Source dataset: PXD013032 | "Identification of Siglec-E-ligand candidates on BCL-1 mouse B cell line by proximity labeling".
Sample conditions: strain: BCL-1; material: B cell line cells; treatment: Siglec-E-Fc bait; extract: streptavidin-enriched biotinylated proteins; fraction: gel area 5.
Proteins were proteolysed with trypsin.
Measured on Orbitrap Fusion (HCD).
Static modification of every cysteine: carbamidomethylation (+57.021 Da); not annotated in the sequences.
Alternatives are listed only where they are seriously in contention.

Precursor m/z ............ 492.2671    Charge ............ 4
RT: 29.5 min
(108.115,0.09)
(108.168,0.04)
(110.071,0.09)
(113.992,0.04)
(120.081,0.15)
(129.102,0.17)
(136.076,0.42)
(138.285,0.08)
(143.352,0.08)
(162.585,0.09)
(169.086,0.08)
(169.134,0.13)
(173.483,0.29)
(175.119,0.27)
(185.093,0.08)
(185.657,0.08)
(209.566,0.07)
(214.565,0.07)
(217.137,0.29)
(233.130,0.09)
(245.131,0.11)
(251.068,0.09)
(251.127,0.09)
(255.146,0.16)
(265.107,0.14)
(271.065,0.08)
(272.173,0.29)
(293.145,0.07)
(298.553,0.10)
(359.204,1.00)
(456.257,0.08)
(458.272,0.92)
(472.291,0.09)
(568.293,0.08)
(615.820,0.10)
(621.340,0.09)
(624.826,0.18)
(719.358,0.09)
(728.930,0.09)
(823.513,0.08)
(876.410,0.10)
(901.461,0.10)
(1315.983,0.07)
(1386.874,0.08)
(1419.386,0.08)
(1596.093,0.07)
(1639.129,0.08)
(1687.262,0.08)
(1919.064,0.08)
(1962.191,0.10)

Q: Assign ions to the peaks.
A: y1 (175.119) | y2 (272.173) | y3 (359.204) | y4 (458.272) | y5 (621.340) | b2 (245.131) | b4 (472.291) | b7 (901.461) | b10++ (624.826) | y2-NH3 (255.146) | b10-H2O++ (615.820) | a2 (217.137) | int SP (185.093) | immonium H (110.071) | immonium F (120.081) | immonium Y (136.076)

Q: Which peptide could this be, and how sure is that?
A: IMKVEYHFLSPYVSPR - 99%

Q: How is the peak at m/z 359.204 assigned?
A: Ion y3 is the peak at m/z 359.204: the last 3 residues (SPR), charge 1+.